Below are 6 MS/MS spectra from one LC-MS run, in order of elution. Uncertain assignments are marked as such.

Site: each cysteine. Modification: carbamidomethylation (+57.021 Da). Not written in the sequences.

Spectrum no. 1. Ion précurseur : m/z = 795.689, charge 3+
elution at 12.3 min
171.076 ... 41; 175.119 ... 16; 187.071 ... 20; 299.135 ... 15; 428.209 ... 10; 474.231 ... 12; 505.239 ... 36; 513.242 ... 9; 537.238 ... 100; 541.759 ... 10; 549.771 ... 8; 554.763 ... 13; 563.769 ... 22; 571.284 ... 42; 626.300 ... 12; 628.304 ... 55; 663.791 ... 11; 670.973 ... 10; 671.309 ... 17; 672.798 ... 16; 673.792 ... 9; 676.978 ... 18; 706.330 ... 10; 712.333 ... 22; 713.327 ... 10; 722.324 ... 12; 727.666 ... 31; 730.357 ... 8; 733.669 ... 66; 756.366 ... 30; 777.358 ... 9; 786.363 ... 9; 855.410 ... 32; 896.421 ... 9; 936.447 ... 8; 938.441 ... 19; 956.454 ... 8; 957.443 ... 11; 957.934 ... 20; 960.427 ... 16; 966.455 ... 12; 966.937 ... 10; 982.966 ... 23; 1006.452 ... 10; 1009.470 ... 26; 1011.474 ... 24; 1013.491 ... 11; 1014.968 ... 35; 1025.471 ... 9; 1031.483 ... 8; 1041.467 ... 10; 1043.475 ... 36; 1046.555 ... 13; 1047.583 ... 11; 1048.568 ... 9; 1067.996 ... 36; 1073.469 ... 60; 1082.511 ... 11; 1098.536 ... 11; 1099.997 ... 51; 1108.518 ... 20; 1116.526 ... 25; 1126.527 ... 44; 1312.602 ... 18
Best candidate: GEP[Oxidation]GPGGRP[Oxidation]GFP[Oxidation]GTP[Oxidation]GM[Oxidation]QGPP[Oxidation]GER (likely, 65%) or GEP[Oxidation]GP[Oxidation]GGRPGFP[Oxidation]GTP[Oxidation]GM[Oxidation]QGPP[Oxidation]GER (unlikely, 5%) or other (unlikely, 30%)
Same sequence; the site is what is uncertain.
Observed mass: 2384.045 Da
Ion assignments (first sequence):
171.076  internal P[Oxidation]G
175.119  y1
187.071  b2
474.231  y4
505.239  y10-CH4SO(2+)
537.238  y10(2+)
571.284  y5
628.304  y6
663.791  y13-H2O(2+)
672.798  y13(2+)
706.330  b8-H2O
713.327  b15(2+)
733.669  y22(3+)
756.366  y7
896.421  y9-CH4SO
957.443  y19-H2O(2+)
957.934  y19-NH3(2+)
960.427  y9
982.966  y20-CH4SO(2+)
1006.452  y20-NH3(2+)
1009.470  y10-CH4SO
1011.474  y21-CH4SO(2+)
1014.968  y20(2+)
1041.467  b11
1043.475  y21(2+)
1067.996  y22-CH4SO(2+)
1073.469  y10
1099.997  y22(2+)
1312.602  b14

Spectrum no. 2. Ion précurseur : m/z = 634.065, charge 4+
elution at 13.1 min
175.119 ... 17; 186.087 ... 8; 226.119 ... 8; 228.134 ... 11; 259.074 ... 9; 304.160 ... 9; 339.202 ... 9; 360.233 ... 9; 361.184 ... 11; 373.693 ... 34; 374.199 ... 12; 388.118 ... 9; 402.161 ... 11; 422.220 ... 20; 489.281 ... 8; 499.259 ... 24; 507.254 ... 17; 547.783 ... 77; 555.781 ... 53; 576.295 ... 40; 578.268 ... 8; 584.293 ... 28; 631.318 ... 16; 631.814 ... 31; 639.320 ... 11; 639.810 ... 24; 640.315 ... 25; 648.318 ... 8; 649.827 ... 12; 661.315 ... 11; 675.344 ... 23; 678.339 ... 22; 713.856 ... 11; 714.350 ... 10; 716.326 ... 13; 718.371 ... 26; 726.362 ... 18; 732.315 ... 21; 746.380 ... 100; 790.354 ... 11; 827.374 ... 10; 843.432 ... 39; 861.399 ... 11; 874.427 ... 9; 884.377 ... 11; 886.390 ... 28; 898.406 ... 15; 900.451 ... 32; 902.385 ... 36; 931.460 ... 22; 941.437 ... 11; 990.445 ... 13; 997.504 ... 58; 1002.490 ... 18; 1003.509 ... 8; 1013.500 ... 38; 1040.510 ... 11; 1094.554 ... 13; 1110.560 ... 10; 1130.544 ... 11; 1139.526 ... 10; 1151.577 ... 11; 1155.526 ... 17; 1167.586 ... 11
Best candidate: GDTGAKGEP[Oxidation]GP[Oxidation]VGVQGPPGPAGEEGKR (possible, 45%) or GDTGAKGEP[Oxidation]GPVGVQGPP[Oxidation]GPAGEEGKR (unlikely, 25%) or other (unlikely, 30%)
Same sequence; the site is what is uncertain.
Observed mass: 2532.231 Da
Ion assignments (first sequence):
175.119  y1
186.087  internal QG
226.119  internal GPA
228.134  internal VQ
360.233  y3
373.693  y7(2+)
402.161  b5
422.220  y8(2+)
489.281  y4
499.259  y10(2+)
547.783  y11(2+)
576.295  y12(2+)
578.268  b13(2+)
631.318  y13-H2O(2+)
631.814  y13-NH3(2+)
640.315  y13(2+)
675.344  y6
716.326  b8
718.371  y15(2+)
746.380  y7
843.432  y8
886.390  b10
900.451  y9
997.504  y10
1002.490  y21(2+)
1094.554  y11
1151.577  y12
1155.526  b13

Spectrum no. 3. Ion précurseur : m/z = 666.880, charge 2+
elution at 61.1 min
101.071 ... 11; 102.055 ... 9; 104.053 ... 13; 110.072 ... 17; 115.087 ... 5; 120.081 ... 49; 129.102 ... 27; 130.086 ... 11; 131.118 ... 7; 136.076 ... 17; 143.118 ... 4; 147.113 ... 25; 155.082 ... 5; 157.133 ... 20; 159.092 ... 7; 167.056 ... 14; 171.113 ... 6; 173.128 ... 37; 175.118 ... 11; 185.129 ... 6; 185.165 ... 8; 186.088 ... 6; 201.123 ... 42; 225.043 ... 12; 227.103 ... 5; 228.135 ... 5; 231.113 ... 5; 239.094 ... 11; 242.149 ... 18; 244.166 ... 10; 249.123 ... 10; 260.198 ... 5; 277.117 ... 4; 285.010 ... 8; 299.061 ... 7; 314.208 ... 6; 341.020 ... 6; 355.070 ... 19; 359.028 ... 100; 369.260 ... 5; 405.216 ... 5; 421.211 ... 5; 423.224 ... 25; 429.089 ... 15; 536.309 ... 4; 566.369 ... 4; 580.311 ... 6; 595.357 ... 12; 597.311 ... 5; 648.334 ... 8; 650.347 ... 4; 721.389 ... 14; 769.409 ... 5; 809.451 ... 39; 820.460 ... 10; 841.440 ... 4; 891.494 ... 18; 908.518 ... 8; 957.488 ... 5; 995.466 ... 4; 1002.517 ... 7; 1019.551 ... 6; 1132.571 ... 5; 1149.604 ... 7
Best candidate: SLLQAVANLP[Oxidation]YK (likely, 75%) or other (unlikely, 25%)
Observed mass: 1331.745 Da
Ion assignments:
101.071  immonium Q
129.102  y1-H2O
130.086  y1-NH3
136.076  immonium Y
147.113  y1
173.128  a2
201.123  b2
242.149  internal AVA
314.208  b3
405.216  y3-H2O
423.224  y3
536.309  y4
650.347  y5
721.389  y6
820.460  y7
891.494  y8
1002.517  y9-NH3
1019.551  y9

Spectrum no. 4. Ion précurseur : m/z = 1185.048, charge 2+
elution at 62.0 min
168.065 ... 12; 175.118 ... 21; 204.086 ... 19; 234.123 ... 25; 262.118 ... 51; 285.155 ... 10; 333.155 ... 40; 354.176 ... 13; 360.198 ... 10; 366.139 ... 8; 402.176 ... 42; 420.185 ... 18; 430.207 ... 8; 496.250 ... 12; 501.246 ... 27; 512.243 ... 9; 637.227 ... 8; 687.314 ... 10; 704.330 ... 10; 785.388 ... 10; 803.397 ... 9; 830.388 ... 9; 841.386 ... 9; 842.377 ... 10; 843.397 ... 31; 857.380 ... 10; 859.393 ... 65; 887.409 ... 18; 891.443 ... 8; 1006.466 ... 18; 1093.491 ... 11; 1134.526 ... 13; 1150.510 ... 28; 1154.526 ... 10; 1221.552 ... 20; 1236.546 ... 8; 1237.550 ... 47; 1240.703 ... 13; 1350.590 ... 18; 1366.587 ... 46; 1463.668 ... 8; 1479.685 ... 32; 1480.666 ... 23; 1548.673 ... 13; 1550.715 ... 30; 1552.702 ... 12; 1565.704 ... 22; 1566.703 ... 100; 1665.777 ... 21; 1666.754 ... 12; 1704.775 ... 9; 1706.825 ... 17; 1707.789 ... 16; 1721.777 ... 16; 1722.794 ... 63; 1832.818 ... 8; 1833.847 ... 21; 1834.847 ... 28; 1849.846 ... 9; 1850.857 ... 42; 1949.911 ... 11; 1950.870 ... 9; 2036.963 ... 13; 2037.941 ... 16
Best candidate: NFASVQGVSLESGSFP[Oxidation]SYSAYR (possible, 60%) or other (possible, 40%)
Observed mass: 2368.081 Da
Ion assignments:
175.118  y1
234.123  a2
262.118  b2
285.155  internal VQG
333.155  b3
402.176  b4-H2O
420.185  b4
496.250  y4
501.246  b5-H2O
687.314  b7-NH3
704.330  b7
785.388  b8-H2O
803.397  b8
841.386  y7-H2O
842.377  y7-NH3
859.393  y7
1006.466  y8
1093.491  y9
1150.510  y10
1237.550  y11
1366.587  y12
1479.685  y13
1548.673  y14-H2O
1566.703  y14
1665.777  y15
1704.775  y16-H2O
1722.794  y16
1832.818  y17-H2O
1833.847  y17-NH3
1834.847  y17-NH3 M+1
1850.857  y17
1949.911  y18
2036.963  y19

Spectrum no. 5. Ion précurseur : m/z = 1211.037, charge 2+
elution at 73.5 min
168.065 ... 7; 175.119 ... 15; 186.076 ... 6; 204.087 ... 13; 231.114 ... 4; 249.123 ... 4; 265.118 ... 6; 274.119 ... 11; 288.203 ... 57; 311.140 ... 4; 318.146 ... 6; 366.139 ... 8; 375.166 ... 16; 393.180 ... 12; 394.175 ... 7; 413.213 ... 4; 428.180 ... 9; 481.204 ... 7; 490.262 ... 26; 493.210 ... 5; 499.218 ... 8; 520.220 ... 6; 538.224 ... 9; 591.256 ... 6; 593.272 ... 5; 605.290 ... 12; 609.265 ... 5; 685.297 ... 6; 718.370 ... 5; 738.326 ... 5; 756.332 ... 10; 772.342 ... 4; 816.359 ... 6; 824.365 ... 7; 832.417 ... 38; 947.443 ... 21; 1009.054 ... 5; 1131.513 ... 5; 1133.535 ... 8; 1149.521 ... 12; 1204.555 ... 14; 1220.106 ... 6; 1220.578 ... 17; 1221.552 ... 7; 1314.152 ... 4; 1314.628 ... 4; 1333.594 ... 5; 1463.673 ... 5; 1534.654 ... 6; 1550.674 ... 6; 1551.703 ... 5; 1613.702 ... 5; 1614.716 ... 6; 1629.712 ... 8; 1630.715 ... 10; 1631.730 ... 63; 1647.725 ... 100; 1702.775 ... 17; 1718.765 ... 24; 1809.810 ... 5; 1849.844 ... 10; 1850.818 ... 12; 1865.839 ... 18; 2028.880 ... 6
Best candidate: GSFTYFAP[Oxidation]SNEAWDNLDSDIR (likely, 65%) or other (unlikely, 35%)
Observed mass: 2420.059 Da
Ion assignments:
175.119  y1
231.114  internal FT-H2O
249.123  internal FT
265.118  internal TY
274.119  b3-H2O
288.203  y2
311.140  internal YF
375.166  b4-H2O
393.180  b4
490.262  y4
499.218  internal SFTY
538.224  b5-H2O
605.290  y5
685.297  b6-H2O
718.370  y6
756.332  b7-H2O
824.365  y14(2+)
832.417  y7
947.443  y8
1133.535  y9
1204.555  y10
1333.594  y11
1629.712  y14-H2O
1630.715  y14-NH3
1647.725  y14
1718.765  y15
1865.839  y16
2028.880  y17

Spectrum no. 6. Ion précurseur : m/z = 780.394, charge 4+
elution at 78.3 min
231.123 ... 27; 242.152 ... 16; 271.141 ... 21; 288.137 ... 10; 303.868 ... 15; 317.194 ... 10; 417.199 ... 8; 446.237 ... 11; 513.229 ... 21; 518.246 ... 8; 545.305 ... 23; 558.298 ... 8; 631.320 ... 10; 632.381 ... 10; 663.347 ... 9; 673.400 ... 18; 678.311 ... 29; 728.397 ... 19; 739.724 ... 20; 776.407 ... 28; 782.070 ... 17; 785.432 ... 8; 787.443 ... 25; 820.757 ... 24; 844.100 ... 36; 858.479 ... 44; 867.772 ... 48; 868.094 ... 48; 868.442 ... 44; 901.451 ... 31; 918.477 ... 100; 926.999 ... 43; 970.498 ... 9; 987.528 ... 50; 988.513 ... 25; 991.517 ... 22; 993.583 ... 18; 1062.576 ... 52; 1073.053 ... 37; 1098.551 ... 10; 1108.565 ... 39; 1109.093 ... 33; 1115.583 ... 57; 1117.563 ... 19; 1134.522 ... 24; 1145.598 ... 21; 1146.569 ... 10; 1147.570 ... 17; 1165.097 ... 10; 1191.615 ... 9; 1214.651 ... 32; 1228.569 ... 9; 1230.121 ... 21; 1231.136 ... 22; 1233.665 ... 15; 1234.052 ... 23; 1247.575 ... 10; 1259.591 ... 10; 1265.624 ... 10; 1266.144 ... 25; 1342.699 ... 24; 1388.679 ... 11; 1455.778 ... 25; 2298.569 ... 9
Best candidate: LN[Deamidated]WTAADQAYEHFIIQVQEANKVEAAR isolated at M+2 (possible, 50%) or LNWTAADQAYEHFIIQVQEANKVEAAR isolated at M+3 (unlikely, 35%)
A deamidated peptide is hard to tell from a heavier isotope of the unmodified one.
Species: Homo sapiens | Observed mass: 3117.547 Da (M+2 peak)
Ion assignments (first sequence):
242.152  internal IQ
288.137  internal WT
317.194  y3
446.237  y4
545.305  y5
558.298  y10(2+)
663.347  y12-NH3(2+)
673.400  y6
728.397  y13(2+)
782.070  y20(3+)
787.443  y7
844.100  y22(3+)
858.479  y8
867.772  y23(3+)
901.451  y24(3+)
918.477  y16-NH3(2+)
926.999  y16(2+)
970.498  y9-NH3
987.528  y9
991.517  y17(2+)
1073.053  y18(2+)
1098.551  y10-NH3
1108.565  y19(2+)
1115.583  y10
1214.651  y11
1230.121  y21(2+)
1265.624  y22(2+)
1342.699  y12
1455.778  y13

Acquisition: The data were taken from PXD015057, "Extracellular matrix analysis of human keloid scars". Material from Homo sapiens was analysed. The sample was digested using trypsin. Spectrometer: Q Exactive.